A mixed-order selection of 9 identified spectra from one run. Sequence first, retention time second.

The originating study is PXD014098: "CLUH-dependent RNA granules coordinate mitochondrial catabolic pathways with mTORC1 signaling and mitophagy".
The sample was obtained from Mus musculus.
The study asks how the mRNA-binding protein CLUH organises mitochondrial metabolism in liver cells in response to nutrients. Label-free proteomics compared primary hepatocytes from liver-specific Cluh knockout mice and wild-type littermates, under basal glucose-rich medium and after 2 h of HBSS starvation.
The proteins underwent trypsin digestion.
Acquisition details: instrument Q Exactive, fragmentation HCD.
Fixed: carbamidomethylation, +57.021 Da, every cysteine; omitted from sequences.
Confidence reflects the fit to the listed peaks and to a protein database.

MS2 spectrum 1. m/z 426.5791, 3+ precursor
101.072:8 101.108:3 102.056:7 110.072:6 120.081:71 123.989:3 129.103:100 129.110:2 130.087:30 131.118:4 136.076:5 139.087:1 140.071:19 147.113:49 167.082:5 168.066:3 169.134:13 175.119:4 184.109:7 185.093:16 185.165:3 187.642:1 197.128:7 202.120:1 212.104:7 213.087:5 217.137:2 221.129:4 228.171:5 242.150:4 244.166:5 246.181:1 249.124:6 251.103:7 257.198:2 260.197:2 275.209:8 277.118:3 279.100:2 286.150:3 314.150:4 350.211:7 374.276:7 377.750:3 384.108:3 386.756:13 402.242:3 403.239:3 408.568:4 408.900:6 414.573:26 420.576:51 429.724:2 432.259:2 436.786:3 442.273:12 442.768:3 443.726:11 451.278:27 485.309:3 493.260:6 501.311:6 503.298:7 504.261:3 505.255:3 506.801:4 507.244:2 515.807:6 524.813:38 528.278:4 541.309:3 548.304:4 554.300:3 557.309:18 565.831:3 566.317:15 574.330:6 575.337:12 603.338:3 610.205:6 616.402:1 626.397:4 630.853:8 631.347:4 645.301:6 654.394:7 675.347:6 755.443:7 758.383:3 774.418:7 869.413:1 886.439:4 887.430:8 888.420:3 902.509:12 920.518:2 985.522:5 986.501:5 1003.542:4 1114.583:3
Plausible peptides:
  QTFERLEVKK (very high, 99%)
Explained peaks: y1 = 147.113, y2 = 275.209, y3 = 374.276, y3++ = 187.642, y5 = 616.402, y6++ = 386.756, y7++ = 451.278, y8++ = 524.813, y8+++ = 350.211, y9++ = 575.337, b9++ = 566.317, y1-H2O = 129.103, y1-NH3 = 130.087, y2-H2O = 257.198, y4-H2O = 485.309, y6-H2O++ = 377.750, y7-H2O++ = 442.273, y7-NH3++ = 442.768, y8-H2O++ = 515.807, b2-H2O = 212.104, b2-NH3 = 213.087, b5-NH3 = 645.301, b6-NH3 = 758.383, b7-H2O = 886.439, b7-NH3 = 887.430, b7-H2O++ = 443.726, b8-H2O = 985.522, b8-NH3 = 986.501, b8-H2O++ = 493.260, b9-NH3 = 1114.583, b9-H2O++ = 557.309, a1 = 101.072, a2 = 202.120, precursor-H2O+++ = 420.576, int TF-CO = 221.129, int VK = 228.171, int TF = 249.124, int FE = 277.118, int ER = 286.150, int ERLE = 528.278, imm. K = 101.108, imm. E = 102.056, imm. F = 120.081
RT (min): 44.4

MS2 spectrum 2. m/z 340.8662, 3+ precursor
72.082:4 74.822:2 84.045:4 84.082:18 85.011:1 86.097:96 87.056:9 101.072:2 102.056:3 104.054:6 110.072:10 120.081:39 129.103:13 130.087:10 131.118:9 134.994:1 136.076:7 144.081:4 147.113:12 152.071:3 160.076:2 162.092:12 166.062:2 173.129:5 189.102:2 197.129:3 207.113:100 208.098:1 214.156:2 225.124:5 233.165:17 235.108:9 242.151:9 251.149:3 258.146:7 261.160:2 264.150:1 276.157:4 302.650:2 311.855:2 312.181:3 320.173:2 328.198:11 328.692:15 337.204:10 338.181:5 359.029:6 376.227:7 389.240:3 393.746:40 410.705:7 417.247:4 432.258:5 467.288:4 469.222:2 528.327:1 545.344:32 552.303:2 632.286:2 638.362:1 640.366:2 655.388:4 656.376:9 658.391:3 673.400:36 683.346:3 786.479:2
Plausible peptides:
  SFIQLREK (very high, 99%)
Explained peaks: y1 = 147.113, y2 = 276.157, y3 = 432.258, y4 = 545.344, y5 = 673.400, y5++ = 337.204, y6 = 786.479, y6++ = 393.746, y7+++ = 311.855, b2 = 235.108, y1-H2O = 129.103, y1-NH3 = 130.087, y2-H2O = 258.146, y5-H2O = 655.388, y5-NH3 = 656.376, y5-H2O++ = 328.198, y5-NH3++ = 328.692, a2 = 207.113, int IQ-CO = 214.156, int FI-CO = 233.165, int IQ = 242.151, int FI = 261.160, imm. E-H2O = 84.045, imm. K-NH3 = 84.082, imm. L/I = 86.097, imm. Q = 101.072, imm. E = 102.056, imm. F = 120.081
Apparently also in the isolation window: SLHMYLEK (3+, m/z 340.84): b3 = 338.181, y3 = 389.240, b4 = 469.222, y4 = 552.303, b5 = 632.286, y5 = 683.346
RT (min): 66.4

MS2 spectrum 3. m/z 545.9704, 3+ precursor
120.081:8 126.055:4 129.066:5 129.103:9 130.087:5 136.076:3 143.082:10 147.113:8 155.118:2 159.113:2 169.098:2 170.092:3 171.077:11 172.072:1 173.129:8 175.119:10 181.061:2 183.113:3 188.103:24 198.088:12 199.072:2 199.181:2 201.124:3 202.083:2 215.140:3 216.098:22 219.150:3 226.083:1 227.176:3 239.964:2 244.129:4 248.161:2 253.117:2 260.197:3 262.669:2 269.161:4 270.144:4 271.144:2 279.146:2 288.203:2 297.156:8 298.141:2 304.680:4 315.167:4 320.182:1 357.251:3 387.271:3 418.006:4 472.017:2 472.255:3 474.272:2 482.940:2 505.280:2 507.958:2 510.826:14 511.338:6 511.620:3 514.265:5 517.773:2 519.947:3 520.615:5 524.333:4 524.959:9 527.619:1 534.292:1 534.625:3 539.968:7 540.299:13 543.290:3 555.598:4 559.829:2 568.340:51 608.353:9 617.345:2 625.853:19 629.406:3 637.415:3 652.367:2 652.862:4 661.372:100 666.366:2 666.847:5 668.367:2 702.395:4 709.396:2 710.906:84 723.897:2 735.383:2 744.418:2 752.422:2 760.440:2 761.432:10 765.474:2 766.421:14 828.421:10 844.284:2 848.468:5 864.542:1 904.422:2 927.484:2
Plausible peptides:
  NTVADDRVQLHVLR (very high, 99%)
Explained peaks: y1 = 175.119, y2 = 288.203, y3 = 387.271, y4 = 524.333, y4++ = 262.669, y5 = 637.415, y6 = 765.474, y7 = 864.542, y8++ = 510.826, y9++ = 568.340, y10++ = 625.853, y11++ = 661.372, y12++ = 710.906, y12+++ = 474.272, y13++ = 761.432, y13+++ = 507.958, b2 = 216.098, b3 = 315.167, y9-NH3++ = 559.829, y10-NH3++ = 617.345, y11-H2O++ = 652.367, y11-NH3++ = 652.862, y12-NH3++ = 702.395, y13-H2O++ = 752.422, b2-H2O = 198.088, b2-NH3 = 199.072, b3-H2O = 297.156, b3-NH3 = 298.141, a2 = 188.103, precursor-H2O+++ = 539.968, precursor-NH3+++ = 540.299, int TV-CO = 173.129, int TV-H2O = 183.113, int TV = 201.124
RT (min): 80.4

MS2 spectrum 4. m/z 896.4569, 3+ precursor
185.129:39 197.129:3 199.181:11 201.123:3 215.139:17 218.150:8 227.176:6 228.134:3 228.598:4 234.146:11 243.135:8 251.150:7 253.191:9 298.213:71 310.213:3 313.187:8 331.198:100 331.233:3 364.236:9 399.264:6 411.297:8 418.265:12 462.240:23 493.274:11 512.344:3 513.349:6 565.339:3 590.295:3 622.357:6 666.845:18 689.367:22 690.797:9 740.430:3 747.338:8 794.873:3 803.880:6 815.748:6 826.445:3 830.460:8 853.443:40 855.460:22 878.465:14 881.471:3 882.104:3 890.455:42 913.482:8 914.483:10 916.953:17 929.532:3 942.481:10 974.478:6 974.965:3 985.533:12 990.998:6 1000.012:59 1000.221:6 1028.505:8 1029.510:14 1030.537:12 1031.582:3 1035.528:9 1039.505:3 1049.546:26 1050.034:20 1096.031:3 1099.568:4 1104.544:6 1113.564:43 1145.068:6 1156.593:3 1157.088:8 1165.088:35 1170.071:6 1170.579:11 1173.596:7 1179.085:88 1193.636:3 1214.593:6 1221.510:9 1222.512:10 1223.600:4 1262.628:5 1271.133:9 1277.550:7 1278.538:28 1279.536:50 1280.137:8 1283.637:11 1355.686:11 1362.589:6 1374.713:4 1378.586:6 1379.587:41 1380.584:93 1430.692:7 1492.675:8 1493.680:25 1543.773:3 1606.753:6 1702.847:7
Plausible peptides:
  ELRVLEDNSALDRMLQDVQMPSK (very high, 98%)
Explained peaks: y2 = 234.146, y3 = 331.198, y4 = 462.240, y5 = 590.295, y6 = 689.367, y11++ = 666.845, y16++ = 916.953, y17++ = 974.478, y20++ = 1145.068, y21+++ = 815.748, y22+++ = 853.443, b2 = 243.135, b6 = 740.430, b7 = 855.460, b12 = 1355.686, b15++ = 878.465, b16++ = 942.481, b17++ = 1000.012, b18++ = 1049.546, b19++ = 1113.564, b20++ = 1179.085, b22++ = 1271.133, y3-H2O = 313.187, y9-NH3 = 1028.505, y12-NH3 = 1430.692, y13-NH3 = 1543.773, y21-NH3++ = 1214.593, b9-NH3 = 1039.505, b17-H2O++ = 990.998, b20-H2O++ = 1170.071, b20-NH3++ = 1170.579, b22-NH3++ = 1262.628, a2 = 215.139, precursor-H2O+++ = 890.455, int AL = 185.129, int VQ = 228.134
RT (min): 180.1

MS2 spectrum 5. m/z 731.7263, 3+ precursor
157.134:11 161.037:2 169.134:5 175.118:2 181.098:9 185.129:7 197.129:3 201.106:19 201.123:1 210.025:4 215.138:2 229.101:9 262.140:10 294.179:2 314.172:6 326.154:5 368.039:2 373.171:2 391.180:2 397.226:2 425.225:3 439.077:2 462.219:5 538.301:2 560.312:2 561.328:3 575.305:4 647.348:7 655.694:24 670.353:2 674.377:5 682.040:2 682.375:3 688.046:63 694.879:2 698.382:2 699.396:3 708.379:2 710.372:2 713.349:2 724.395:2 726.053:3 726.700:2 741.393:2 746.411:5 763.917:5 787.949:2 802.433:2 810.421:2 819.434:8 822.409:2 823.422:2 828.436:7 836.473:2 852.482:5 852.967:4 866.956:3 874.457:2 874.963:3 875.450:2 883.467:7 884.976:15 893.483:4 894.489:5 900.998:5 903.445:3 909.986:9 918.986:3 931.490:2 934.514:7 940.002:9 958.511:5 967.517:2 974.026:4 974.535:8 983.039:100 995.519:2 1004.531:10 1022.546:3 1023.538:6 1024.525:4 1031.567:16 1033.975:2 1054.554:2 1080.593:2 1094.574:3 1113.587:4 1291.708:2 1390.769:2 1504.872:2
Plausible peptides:
  MPPVLEERKPINDVLAEDK (very high, 99%)
Explained peaks: y2 = 262.140, y3 = 391.180, y4 = 462.219, y5 = 575.305, y6 = 674.377, y8 = 903.445, y10 = 1113.587, y12++ = 699.396, y13++ = 763.917, y14++ = 828.436, y15++ = 884.976, y16++ = 934.514, y17++ = 983.039, y17+++ = 655.694, y18++ = 1031.567, y18+++ = 688.046, b2 = 229.101, b3 = 326.154, b4 = 425.225, b5 = 538.301, b9 = 1080.593, y3-H2O = 373.171, y14-H2O++ = 819.434, y17-H2O++ = 974.026, y17-NH3++ = 974.535, y18-H2O++ = 1022.546, b16-NH3++ = 893.483, a2 = 201.106, a4 = 397.226, precursor-NH3+++ = 726.053, int LA-CO = 157.134, int PV-CO = 169.134, int LA = 185.129, int PV = 197.129, int LAE = 314.172
RT (min): 117.1

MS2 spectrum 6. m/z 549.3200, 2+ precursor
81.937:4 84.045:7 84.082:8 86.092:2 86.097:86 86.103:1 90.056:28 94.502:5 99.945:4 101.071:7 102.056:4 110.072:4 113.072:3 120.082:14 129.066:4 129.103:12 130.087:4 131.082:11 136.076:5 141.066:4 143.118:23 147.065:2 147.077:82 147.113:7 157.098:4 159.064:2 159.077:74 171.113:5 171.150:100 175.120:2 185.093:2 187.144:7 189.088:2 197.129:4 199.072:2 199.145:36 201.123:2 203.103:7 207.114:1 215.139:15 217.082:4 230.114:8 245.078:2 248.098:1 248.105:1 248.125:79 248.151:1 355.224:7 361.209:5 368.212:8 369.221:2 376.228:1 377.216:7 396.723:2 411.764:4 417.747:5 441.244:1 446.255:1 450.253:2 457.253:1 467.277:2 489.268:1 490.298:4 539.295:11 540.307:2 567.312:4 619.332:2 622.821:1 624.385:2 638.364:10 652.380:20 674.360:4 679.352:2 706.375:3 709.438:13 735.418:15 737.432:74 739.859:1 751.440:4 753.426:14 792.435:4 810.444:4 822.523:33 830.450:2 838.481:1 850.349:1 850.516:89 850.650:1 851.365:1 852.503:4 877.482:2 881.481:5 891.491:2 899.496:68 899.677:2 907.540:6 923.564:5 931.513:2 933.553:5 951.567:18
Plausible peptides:
  VVPRDAVITGA (very high, 99%)
Explained peaks: y1 = 90.056, y2 = 147.077, y3 = 248.125, y4 = 361.209, y9 = 899.496, y9++ = 450.253, b2 = 199.145, b6 = 638.364, b7 = 737.432, b7++ = 369.221, b8 = 850.516, b9 = 951.567, y2-H2O = 129.066, y3-H2O = 230.114, y9-H2O = 881.481, y9-H2O++ = 441.244, b9-H2O = 933.553, b9-H2O++ = 467.277, a2 = 171.150, a7 = 709.438, a8 = 822.523, a9 = 923.564, int TG-CO = 131.082, int TG-H2O = 141.066, int AV-CO = 143.118, int TG = 159.077, int AV = 171.113, int IT-CO = 187.144, int VP = 197.129, int IT = 215.139, int PRDAV = 539.295, int PRDAVI = 652.380, imm. L/I = 86.097
RT (min): 74.1

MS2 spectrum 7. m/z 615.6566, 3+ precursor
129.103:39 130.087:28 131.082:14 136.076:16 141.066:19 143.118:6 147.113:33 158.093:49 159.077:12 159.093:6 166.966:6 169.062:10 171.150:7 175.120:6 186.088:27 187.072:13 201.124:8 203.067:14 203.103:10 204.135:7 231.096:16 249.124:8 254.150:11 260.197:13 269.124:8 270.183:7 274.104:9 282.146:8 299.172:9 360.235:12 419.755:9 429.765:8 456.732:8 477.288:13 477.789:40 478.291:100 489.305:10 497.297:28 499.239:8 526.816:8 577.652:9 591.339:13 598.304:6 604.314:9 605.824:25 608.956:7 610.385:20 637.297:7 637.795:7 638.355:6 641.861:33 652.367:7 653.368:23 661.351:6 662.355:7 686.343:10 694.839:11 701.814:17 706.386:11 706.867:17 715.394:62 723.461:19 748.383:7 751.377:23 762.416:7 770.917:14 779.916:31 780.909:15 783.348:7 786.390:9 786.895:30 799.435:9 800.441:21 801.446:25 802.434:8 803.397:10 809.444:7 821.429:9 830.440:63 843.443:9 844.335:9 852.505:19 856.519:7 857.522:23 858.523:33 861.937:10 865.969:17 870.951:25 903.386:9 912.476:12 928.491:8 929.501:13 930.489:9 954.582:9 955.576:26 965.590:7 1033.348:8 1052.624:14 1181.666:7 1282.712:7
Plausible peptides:
  NATEFTESLELLHRGK (very high, 99%)
Explained peaks: y1 = 147.113, y2 = 204.135, y3 = 360.235, y4 = 497.297, y5 = 610.385, y6 = 723.461, y7 = 852.505, y8 = 965.590, y9 = 1052.624, y9++ = 526.816, y10 = 1181.666, y10++ = 591.339, y11 = 1282.712, y11++ = 641.861, y12++ = 715.394, y13++ = 779.916, y14++ = 830.440, b2 = 186.088, y1-H2O = 129.103, y1-NH3 = 130.087, y12-H2O++ = 706.386, y13-H2O++ = 770.917, b2-NH3 = 169.062, b3-H2O = 269.124, a2 = 158.093
RT (min): 118.7

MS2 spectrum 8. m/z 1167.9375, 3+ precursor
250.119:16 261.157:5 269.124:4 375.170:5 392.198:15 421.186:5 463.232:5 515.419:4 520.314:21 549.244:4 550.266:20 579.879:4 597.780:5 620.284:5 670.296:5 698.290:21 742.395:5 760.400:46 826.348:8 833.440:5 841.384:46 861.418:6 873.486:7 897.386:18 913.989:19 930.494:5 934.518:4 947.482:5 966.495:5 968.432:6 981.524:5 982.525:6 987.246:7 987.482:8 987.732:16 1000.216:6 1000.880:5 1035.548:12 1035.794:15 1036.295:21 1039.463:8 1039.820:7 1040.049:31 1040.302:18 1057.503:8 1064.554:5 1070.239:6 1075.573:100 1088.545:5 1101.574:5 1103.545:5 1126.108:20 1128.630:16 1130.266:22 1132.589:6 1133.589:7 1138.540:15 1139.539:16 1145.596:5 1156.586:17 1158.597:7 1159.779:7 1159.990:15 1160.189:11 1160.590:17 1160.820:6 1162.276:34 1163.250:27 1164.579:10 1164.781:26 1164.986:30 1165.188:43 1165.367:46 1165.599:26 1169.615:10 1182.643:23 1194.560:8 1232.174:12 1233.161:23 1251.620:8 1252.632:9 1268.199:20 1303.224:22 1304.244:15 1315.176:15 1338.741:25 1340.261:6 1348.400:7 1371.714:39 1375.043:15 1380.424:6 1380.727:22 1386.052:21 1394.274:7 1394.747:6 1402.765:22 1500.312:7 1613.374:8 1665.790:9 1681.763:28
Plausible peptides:
  NYPEGHQAAAVLPVLDLAQRQNGWLPISAMNK (very high, 99%)
Explained peaks: y2 = 261.157, y3 = 392.198, y4 = 463.232, y5 = 550.266, y7 = 760.400, y8 = 873.486, y16++ = 913.989, y20++ = 1126.108, y21++ = 1182.643, y22++ = 1232.174, y24++ = 1303.224, y25++ = 1338.741, y26++ = 1402.765, y30+++ = 1075.573, b3 = 375.170, b6 = 698.290, b7 = 826.348, b8 = 897.386, b9 = 968.432, b10 = 1039.463, b11 = 1138.540, b12 = 1251.620, b18++ = 930.494, b24++ = 1315.176, b25++ = 1371.714, y7-H2O = 742.395, y26-NH3++ = 1394.274, a2 = 250.119, a6 = 670.296, precursor-NH3+++ = 1162.276, int PEGH = 421.186, int PEGHQ = 549.244, int PEGHQA = 620.284, b11 13C = 1139.539, b12 13C = 1252.632
RT (min): 202.0

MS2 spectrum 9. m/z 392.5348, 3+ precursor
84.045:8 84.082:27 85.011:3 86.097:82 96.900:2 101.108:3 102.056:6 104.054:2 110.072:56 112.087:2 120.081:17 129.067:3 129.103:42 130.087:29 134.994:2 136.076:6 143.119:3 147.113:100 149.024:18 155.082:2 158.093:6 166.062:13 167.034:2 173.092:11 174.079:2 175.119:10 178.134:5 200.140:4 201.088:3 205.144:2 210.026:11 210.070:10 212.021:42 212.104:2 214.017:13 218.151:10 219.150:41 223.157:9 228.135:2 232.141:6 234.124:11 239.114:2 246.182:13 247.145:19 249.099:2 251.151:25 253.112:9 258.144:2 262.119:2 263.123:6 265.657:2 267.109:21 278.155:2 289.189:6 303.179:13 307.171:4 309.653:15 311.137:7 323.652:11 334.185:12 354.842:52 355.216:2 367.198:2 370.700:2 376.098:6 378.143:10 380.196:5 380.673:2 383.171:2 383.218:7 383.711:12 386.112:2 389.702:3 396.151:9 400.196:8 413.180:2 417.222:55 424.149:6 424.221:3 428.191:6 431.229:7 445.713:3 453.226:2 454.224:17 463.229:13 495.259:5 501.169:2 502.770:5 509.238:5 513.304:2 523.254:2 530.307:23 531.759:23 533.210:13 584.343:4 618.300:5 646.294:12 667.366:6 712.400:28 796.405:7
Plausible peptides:
  LHEEHINAGR (very high, 99%)
Explained peaks: y1 = 175.119, y2 = 232.141, y3 = 303.179, y4 = 417.222, y5 = 530.307, y5++ = 265.657, y6 = 667.366, y6++ = 334.185, y7 = 796.405, y8++ = 463.229, y9++ = 531.759, y9+++ = 354.842, b2 = 251.151, b3 = 380.196, b4 = 509.238, b5 = 646.294, b5++ = 323.652, y1-NH3 = 158.093, y4-NH3 = 400.196, y7-H2O++ = 389.702, y8-H2O++ = 454.224, a2 = 223.157, a5 = 618.300, int HEE-H2O = 378.143, int HEE = 396.151, int HEEH = 533.210, imm. E-H2O = 84.045, imm. L/I = 86.097, imm. E = 102.056, imm. H = 110.072, imm. R-NH3 = 112.087
RT (min): 18.2